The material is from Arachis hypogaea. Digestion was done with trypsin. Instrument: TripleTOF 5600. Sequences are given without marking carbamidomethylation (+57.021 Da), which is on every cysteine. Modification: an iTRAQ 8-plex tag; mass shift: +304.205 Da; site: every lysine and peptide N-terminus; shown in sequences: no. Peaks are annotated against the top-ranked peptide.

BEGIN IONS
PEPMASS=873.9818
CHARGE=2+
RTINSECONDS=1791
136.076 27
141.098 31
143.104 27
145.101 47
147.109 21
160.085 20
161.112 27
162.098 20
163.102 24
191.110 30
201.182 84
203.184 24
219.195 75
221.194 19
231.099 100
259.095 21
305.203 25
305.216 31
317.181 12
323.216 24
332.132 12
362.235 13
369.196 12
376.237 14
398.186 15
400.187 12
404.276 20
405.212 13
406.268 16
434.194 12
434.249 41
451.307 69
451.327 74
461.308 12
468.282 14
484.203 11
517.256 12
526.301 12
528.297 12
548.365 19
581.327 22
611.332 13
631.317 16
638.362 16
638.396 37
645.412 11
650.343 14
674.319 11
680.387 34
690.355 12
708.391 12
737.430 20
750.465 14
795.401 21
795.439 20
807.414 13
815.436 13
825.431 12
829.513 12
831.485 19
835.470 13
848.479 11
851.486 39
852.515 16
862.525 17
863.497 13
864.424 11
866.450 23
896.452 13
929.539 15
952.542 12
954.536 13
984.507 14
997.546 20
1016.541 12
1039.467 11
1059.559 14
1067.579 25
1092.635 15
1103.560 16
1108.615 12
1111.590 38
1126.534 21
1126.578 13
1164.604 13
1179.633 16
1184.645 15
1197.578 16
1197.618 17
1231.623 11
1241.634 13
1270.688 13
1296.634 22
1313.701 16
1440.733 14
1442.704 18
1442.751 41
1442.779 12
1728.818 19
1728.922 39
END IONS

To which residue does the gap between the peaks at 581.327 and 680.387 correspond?
Subtraction gives 99.060, which matches the residue mass of valine (V) (99.068).

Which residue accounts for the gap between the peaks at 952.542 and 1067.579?
It works out to 115.037, which fits aspartate (D) (residue mass 115.027).

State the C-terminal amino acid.
Residue: lysine (K).

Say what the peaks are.
y1	451.327
b1	434.249
b3	680.387
y7	1067.579
b5	866.450
b2	581.327
b9	1296.634
b7	1126.534
y9	1313.701
a1	406.268
b8	1197.578
y4	750.465
y5-H2O	863.497
y6	952.542

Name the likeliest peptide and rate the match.
EFVDAMEAVK
Match probability: 0.99

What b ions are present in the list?
b1, b2, b3, b5, b7, b8 and b9.

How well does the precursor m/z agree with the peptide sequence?
The calculated m/z is 873.9814, so the error is +0.4 ppm.